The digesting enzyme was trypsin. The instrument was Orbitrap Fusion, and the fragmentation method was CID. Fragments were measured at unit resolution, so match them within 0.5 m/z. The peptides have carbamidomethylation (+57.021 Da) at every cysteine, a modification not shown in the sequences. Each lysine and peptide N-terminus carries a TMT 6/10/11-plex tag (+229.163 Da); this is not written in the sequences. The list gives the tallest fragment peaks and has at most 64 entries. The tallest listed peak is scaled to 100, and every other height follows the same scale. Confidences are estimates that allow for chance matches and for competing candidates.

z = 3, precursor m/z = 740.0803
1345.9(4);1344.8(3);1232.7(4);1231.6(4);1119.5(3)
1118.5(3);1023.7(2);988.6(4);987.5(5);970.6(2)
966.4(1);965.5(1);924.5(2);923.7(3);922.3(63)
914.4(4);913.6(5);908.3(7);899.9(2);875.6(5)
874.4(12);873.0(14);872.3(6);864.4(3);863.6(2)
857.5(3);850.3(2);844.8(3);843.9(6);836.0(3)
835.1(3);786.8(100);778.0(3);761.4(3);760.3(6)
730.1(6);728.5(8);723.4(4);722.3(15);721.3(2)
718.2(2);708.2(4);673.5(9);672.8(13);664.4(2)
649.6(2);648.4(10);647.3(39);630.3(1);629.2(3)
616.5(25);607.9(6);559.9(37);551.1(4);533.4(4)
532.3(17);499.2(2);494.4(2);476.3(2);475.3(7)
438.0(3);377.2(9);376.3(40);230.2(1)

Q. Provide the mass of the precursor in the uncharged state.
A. The calculation (m/z − 1.00728) × 3 returns 2217.219 Da.

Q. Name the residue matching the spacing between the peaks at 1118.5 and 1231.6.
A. With a residue mass of 113.1, leucine or isoleucine (L/I) matches the gap of 113.1.

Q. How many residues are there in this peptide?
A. 16 residues long.

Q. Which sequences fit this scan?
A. SNQYPNNALLNIDGVK
Confidence: 0.99

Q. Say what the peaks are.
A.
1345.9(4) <?>;1344.8(3) <?>;1232.7(4) <?>;1231.6(4) <b9+>;1119.5(3) <?>
1118.5(3) <b8+>;1023.7(2) <?>;988.6(4) <?>;987.5(5) <y7+>;970.6(2) <?>
966.4(1) <?>;965.5(1) <?>;924.5(2) <?>;923.7(3) <?>;922.3(63) <b15++>
914.4(4) <?>;913.6(5) <?>;908.3(7) <?>;899.9(2) <?>;875.6(5) <y6+ isotope>
874.4(12) <y6+>;873.0(14) <?>;872.3(6) <?>;864.4(3) <?>;863.6(2) <b14-H2O++>
857.5(3) <y6-NH3+>;850.3(2) <?>;844.8(3) <?>;843.9(6) <b13++>;836.0(3) <?>
835.1(3) <?>;786.8(100) <b12++>;778.0(3) <?>;761.4(3) <y5+ isotope>;760.3(6) <y5+>
730.1(6) <b11++>;728.5(8) <?>;723.4(4) <b4+ isotope>;722.3(15) <b4+>;721.3(2) <?>
718.2(2) <?>;708.2(4) <?>;673.5(9) <?>;672.8(13) <b10++>;664.4(2) <?>
649.6(2) <?>;648.4(10) <y4+ isotope>;647.3(39) <y4+>;630.3(1) <?>;629.2(3) <?>
616.5(25) <b9++>;607.9(6) <?>;559.9(37) <b8++>;551.1(4) <?>;533.4(4) <y3+ isotope>
532.3(17) <y3+>;499.2(2) <?>;494.4(2) <?>;476.3(2) <y2+ isotope>;475.3(7) <y2+>
438.0(3) <y6++>;377.2(9) <y1+ isotope>;376.3(40) <y1+>;230.2(1) <?>

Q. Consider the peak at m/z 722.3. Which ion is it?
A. That peak, m/z 722.3, is b4+: the first 4 residues (SNQY), charge 1+.

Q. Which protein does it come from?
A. 60S ribosomal protein L35a-1 (PAPYR_3119, A0ABQ8UT20), residues 18 to 33.

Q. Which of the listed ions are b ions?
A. b4, b8, b9, b10, b11, b12, b13 and b15.